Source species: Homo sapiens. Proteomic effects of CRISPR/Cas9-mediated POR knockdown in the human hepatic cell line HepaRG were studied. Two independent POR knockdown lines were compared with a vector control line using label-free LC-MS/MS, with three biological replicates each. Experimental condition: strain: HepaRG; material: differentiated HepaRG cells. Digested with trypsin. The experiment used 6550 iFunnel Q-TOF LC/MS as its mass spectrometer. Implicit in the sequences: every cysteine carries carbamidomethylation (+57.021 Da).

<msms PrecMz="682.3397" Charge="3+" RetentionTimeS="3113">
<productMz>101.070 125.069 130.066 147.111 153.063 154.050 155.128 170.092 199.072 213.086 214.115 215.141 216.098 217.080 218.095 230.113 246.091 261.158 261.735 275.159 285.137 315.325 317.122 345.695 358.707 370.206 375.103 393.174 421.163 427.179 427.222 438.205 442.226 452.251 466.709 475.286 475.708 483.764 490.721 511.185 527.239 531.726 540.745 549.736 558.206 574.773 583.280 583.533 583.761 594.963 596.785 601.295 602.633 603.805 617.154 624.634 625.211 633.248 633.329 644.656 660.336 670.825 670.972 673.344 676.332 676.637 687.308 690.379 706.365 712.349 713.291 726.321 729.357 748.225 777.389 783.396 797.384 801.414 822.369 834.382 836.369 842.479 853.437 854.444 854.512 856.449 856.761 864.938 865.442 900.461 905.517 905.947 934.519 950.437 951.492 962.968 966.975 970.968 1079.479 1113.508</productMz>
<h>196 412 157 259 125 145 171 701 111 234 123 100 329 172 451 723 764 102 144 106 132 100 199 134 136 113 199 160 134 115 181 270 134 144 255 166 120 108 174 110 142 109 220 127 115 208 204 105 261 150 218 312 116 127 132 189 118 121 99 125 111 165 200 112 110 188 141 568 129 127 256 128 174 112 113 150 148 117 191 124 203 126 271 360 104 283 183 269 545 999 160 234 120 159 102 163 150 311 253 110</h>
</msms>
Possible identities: not identified
Measured neutral mass: 2043.997 Da